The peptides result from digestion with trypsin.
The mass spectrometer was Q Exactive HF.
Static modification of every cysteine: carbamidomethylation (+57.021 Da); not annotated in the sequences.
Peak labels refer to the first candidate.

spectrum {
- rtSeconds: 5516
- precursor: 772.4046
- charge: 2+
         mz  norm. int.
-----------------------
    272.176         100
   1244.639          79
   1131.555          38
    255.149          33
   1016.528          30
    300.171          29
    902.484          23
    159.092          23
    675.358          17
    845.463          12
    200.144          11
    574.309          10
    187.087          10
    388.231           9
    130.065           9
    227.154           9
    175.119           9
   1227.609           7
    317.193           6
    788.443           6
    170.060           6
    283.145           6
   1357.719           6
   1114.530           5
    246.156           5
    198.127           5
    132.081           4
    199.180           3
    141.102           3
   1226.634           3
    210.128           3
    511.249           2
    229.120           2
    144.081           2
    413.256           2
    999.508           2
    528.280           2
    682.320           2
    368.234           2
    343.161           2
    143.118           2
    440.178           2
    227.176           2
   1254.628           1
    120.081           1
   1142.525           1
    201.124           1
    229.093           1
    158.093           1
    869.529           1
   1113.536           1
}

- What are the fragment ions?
  175.119,y1+ +R
246.156,y2+ +A
317.193,y3+ +A
388.231,y4+ +A
574.309,y5+ +W
675.358,y6+ +T
788.443,y7+ +L
845.463,y8+ +G
902.484,y9+ +G
1016.528,y10+ +N
1131.555,y11+ +D
1244.639,y12+ +L
1357.719,y13+ +I
300.171,b2+ +WI
413.256,b3+ +L
528.280,b4+ +D
1227.609,b11+
158.093,y1-NH3+
999.508,y10-NH3+
1113.536,y11-H2O+
1114.530,y11-NH3+
1226.634,y12-H2O+
682.320,b6-NH3+
272.176,a2+
199.180,internal-IL-CO
201.124,internal-LD-CO
227.176,internal-IL
229.093,internal-NGG
229.120,internal-LD
343.161,internal-LDN
159.092,immonium W

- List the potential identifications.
  WILDNGGLTWAAAR
Probability: 99%
Close rivals: none found

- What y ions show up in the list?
  y1, y2, y3, y4, y5, y6, y7, y8, y9, y10, y11, y12 and y13.

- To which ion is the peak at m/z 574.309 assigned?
  m/z 574.309 corresponds to y5+, i.e. the last 5 residues (WAAAR), charge 1+.

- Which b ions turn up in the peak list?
  b2, b3, b4 and b11.

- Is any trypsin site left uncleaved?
  No missed sites.